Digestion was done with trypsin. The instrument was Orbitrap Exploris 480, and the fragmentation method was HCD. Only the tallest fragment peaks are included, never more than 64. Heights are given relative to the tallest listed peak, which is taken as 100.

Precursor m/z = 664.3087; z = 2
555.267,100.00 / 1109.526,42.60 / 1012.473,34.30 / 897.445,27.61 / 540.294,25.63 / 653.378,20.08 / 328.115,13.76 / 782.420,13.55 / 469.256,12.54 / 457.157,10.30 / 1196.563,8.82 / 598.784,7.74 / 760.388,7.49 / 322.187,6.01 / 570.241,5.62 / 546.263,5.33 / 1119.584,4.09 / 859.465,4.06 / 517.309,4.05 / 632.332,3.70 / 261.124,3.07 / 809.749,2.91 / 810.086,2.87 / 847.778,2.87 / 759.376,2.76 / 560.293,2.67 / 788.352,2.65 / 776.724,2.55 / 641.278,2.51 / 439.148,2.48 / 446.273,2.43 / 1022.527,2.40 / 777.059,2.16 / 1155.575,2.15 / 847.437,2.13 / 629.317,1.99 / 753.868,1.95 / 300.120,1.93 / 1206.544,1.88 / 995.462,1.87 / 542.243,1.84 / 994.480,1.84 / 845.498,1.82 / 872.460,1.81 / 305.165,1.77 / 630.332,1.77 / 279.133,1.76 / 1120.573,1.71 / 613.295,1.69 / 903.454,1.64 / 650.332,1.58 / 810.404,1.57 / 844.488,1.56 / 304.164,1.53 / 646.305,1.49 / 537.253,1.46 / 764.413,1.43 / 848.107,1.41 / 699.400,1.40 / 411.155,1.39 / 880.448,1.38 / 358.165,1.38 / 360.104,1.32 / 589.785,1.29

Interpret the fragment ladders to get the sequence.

Precursor (2+) at m/z 664.3087: neutral mass 1326.603 Da.

From the C-terminus, the y series, with water plus one proton (19.018) as its origin:
y2 322.187: +303.169 = a gap that may be F + R (this step gives no order)
y3 469.256: +147.069 = F
y4 540.294: +71.038 = A
y5 653.378: +113.084 = L/I
y6 782.420: +129.042 = E
y7 897.445: +115.025 = D
y8 1012.473: +115.028 = D
y9 1109.526: +97.053 = P
y10 1196.563: +87.037 = S
MH+ - last y ion: 131.05 = M

Together the steps give MSPDDELAF[gap 303.169], with each open stretch written as its mass. Leu and Ile weigh the same, so both are written L.

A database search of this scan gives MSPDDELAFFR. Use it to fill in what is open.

FR accounts for the 303.169 gap (calc. 303.170).
Total: 1326.591 Da calculated, 1326.603 Da from the precursor.

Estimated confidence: strong, 90%
Peak labels: 300.120 -> int SPD; 322.187 -> y2; 328.115 -> int PDD; 360.104 -> int DDE; 457.157 -> int PDDE; 469.256 -> y3; 540.294 -> y4; 546.263 -> y9-H2O++; 555.267 -> y9++; 570.241 -> int PDDEL; 598.784 -> y10++; 641.278 -> int PDDELA; 653.378 -> y5; 764.413 -> y6-H2O; 782.420 -> y6; 897.445 -> y7; 1012.473 -> y8; 1109.526 -> y9; 1196.563 -> y10